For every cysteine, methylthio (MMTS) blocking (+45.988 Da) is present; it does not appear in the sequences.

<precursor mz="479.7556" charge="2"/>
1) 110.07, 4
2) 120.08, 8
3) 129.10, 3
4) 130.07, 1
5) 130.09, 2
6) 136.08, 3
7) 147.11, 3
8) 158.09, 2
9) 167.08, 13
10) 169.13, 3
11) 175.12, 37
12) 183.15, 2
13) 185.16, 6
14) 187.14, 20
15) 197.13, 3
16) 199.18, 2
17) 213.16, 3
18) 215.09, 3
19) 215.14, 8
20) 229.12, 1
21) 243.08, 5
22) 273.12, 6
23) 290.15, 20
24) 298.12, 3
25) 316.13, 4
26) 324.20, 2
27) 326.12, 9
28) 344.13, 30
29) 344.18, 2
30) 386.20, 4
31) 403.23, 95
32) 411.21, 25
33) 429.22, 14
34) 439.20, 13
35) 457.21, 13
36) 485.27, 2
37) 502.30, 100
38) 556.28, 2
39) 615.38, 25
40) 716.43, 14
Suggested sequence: [Gln->pyro-Glu]-QMTLVLDR
Match confidence: 0.99
Modified residues: cyclisation to pyroglutamate on the N-terminus
Molecular formula: C41H71N11O13S
Calculated monoisotopic mass: 957.4954 Da
Precursor error: +1.3 ppm
Explained intensity: 86%
Backbone bonds with an ion: 6 of 7
Species: Rattus norvegicus
Measured neutral mass: 957.497 Da
Residues the ladder does not order: Q1-M2
Matched peaks:
y1 175.12
y2 290.15
y3 403.23
y4 502.30
y5 615.38
y6 716.43
b2 243.08
b3 344.13
b4 457.21
b5 556.28
y1-NH3 158.09
y2-NH3 273.12
y3-NH3 386.20
y4-NH3 485.27
b3-H2O 326.12
b4-H2O 439.20
a2 215.09
a3 316.13
a4 429.22
internal LV-CO 185.16
internal TL-CO 187.14
internal TL-H2O 197.13
internal LV 213.16
internal TL 215.14
internal LD 229.12

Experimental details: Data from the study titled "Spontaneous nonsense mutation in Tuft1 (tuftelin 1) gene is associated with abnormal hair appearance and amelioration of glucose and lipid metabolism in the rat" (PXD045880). The sample material stems from Rattus norvegicus. Sample details: strain: BXH6 recombinant inbred; material: liver; genotype: wild type. Digest: trypsin. Acquisition: HCD on Orbitrap Exploris 480.